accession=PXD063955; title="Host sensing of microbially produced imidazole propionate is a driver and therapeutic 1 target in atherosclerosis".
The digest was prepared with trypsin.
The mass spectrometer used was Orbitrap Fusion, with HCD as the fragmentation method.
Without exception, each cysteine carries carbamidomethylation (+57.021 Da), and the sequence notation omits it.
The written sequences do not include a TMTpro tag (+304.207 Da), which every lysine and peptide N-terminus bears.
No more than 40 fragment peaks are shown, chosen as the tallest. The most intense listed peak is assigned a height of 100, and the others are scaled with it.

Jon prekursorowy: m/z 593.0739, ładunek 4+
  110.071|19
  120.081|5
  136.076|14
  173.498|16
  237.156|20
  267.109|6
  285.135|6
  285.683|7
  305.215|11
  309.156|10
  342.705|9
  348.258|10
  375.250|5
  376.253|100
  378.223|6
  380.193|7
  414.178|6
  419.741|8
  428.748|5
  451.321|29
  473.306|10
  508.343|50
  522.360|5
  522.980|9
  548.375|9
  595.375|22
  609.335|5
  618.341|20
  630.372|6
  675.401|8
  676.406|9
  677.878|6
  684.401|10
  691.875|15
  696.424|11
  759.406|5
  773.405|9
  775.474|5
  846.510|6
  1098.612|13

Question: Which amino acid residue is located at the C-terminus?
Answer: Lysine, symbol K.

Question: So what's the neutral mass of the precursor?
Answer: 2368.266 Da, from (m/z − 1.00728) × 4.

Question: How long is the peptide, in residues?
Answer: 16 residues long.

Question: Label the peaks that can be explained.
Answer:
110.071: imm. H
120.081: imm. F
136.076: imm. Y
267.109: internal-EH
285.135: internal-HF
305.215: intact tag
309.156: internal-PPN
348.258: a1+
376.253: b1+
380.193: internal-LEH
414.178: internal-EHF
451.321: y1+
473.306: b2+
508.343: y2+
595.375: y3+
609.335: b9-H2O++
618.341: b9++
684.401: b4+
691.875: b10++
696.424: y4+
773.405: b11++
1098.612: b8+

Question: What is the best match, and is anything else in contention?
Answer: APPNATLEHFYQTSGK, probability 0.99

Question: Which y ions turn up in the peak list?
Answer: y1, y2, y3 and y4.

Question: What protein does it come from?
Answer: Ceramide synthase 2 (Cers2, Q924Z4), residues 78 to 93.

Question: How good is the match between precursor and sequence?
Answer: Theoretical m/z 593.0741; mass error -0.3 ppm.